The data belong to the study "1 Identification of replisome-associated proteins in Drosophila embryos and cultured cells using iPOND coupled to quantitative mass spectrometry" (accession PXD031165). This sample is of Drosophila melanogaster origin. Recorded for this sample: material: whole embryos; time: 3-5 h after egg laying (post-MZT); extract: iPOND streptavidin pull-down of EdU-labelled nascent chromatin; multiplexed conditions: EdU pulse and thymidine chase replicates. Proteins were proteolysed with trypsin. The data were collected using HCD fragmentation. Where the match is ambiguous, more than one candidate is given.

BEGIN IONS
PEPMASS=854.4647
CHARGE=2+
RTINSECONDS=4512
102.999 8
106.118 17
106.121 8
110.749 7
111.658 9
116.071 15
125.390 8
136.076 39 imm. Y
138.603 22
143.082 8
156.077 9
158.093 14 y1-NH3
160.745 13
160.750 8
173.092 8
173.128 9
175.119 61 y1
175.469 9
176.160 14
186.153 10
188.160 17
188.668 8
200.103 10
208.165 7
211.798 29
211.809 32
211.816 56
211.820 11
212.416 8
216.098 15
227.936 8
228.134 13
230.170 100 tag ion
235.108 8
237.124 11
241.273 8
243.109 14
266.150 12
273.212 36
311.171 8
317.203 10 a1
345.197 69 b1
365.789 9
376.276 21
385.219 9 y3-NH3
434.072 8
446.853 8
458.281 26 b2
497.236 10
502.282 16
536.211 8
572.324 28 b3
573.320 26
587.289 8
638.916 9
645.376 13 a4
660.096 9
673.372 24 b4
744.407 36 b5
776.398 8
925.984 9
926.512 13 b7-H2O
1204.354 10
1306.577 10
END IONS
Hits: {"[TMT6plex]-DLNTAVTYAQNIR": 0.99}
Modified residues: a TMT 6/10/11-plex tag on the N-terminus
Elemental formula: C71[13C]4H123N20[15N]O24
Calculated monoisotopic mass: 1706.9154 Da
Mass error: -0.3 ppm
Bond coverage: 6 of 12
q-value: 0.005
From protein: Protein strawberry notch (sno, A8JUV0)
Observed mass: 1706.915 Da